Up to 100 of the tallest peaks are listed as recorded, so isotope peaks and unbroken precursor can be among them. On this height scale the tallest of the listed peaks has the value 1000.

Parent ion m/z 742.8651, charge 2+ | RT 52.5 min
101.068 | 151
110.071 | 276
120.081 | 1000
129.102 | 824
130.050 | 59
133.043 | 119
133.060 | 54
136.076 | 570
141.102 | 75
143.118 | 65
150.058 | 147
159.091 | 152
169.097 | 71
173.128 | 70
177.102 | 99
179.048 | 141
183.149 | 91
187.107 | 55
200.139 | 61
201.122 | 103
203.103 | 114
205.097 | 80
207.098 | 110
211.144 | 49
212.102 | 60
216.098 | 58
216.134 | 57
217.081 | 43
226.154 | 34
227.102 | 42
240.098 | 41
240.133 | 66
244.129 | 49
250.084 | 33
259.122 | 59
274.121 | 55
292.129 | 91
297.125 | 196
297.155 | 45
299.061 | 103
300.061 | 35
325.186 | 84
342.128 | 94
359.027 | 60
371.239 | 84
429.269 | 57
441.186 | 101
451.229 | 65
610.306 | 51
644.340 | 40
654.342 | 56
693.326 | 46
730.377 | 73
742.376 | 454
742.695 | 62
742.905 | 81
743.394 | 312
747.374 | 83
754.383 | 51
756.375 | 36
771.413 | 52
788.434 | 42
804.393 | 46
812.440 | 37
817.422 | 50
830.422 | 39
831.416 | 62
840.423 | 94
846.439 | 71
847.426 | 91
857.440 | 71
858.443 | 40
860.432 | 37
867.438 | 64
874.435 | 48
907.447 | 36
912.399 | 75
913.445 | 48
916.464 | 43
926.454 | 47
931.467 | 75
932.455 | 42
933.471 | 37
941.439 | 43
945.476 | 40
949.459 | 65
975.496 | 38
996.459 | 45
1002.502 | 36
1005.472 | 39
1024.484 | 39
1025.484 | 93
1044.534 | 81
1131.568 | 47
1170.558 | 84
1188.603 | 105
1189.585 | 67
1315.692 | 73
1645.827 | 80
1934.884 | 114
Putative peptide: VSQGGKTIC(cam)LSGFM (almost certain)
Mods: carbamidomethylation on C9
Calculated monoisotopic mass: 1483.7163 Da
Mass error: -0.5 ppm
Matched intensity: 24%
Backbone bonds with an ion: 8 of 13
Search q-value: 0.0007
Source protein: Cathepsin D (Ctsd, P18242)
Position in protein: 356-369
Assigned peaks: 150.058 = y1; 297.125 = y2; 441.186 = y4; 1170.558 = y11; 693.326 = y13++; 187.107 = b2; 931.467 = b9; 1044.534 = b10; 1131.568 = b11; 1188.603 = b12; 169.097 = b2-H2O; 297.155 = b3-H2O; 913.445 = b9-H2O; 292.129 = int(SGF); 120.081 = imm(F); 133.043 = imm(C(cam))

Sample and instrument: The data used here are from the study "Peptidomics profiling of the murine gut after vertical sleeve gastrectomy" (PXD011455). The sample under study is from Mus musculus. Experimental condition: extract: 80% acetonitrile supernatant, HLB solid phase extraction, reduced and alkylated peptides. Measurement was carried out with no protease digestion. Data acquired on Q Exactive.